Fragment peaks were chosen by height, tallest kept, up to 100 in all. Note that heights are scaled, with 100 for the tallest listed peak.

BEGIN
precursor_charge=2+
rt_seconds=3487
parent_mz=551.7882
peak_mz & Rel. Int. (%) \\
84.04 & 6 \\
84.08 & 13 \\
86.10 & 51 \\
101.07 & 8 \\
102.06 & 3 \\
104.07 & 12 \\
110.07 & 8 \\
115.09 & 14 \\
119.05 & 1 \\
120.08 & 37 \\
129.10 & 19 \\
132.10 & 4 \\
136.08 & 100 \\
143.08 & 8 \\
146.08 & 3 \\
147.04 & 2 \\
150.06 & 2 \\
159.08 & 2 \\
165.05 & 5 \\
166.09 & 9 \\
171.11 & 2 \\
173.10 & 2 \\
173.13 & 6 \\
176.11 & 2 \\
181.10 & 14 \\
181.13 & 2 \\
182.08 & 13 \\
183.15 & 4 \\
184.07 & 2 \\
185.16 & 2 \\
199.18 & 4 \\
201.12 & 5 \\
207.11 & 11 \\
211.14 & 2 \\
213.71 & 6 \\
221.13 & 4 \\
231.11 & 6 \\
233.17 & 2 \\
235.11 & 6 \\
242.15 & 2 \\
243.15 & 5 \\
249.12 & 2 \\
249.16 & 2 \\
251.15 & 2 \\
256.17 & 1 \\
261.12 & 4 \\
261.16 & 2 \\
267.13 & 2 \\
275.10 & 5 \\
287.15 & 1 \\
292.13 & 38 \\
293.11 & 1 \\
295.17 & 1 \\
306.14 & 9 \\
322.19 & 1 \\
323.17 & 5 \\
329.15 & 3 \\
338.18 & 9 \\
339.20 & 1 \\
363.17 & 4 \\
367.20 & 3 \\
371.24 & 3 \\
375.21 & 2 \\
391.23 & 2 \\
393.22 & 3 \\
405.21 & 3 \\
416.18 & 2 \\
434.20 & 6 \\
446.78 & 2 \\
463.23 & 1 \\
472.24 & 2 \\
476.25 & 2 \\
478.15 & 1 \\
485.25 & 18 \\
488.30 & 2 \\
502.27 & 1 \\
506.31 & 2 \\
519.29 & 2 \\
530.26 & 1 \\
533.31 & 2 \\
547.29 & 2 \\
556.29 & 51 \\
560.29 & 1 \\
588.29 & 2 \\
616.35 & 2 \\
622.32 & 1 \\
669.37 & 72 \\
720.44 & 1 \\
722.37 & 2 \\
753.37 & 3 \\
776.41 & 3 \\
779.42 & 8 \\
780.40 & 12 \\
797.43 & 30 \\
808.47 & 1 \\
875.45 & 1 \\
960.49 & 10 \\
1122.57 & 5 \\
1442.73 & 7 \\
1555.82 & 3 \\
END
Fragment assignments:
y1 +Y 182.08
y2 +R 338.18
y3 +F 485.25
y4 +A 556.29
y5 +L 669.37
y6 +Q 797.43
y7 +Y 960.49
b2 +AA 143.08
b3 +Y 306.14
b4 +Q 434.20
b5 +L 547.29
y6-NH3 780.40
y7-NH3++ 472.24
b5-NH3 530.26
a2 115.09
a5 519.29
AY-CO internal 207.11
AY internal 235.11
QL internal 242.15
YQ internal 292.13
AYQ internal 363.17
AFR internal 375.21
YQL internal 405.21
AYQL internal 476.25
LAFR internal 488.30
immonium Q-NH3 84.04
immonium L/I 86.10
immonium Q 101.07
immonium F 120.08
immonium Y 136.08
Candidate sequences:
#1 AAYQLAFRY - 99%
Modified residues: none | Molecular formula: C53H75N13O13 | Share of listed intensity explained: 68% | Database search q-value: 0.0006 | Measured neutral mass: 1101.562 Da | Residues whose order the peaks leave open: none

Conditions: Species in the dataset: Homo sapiens and Human immunodeficiency virus 1. Sample details: strain: CD4.221-C*12:02; material: B lymphoblastoid cells; treatment: HIV-1 NL4-3 PolV472A infection; genotype: virus Pol V472A mutant; time: 3 days post infection; extract: HLA class I peptides (W6/32 immunoprecipitation); fraction: odd fraction pool. Was there a digestion step? No, the peptides were measured without protease treatment. The peptides were measured on Q Exactive HF.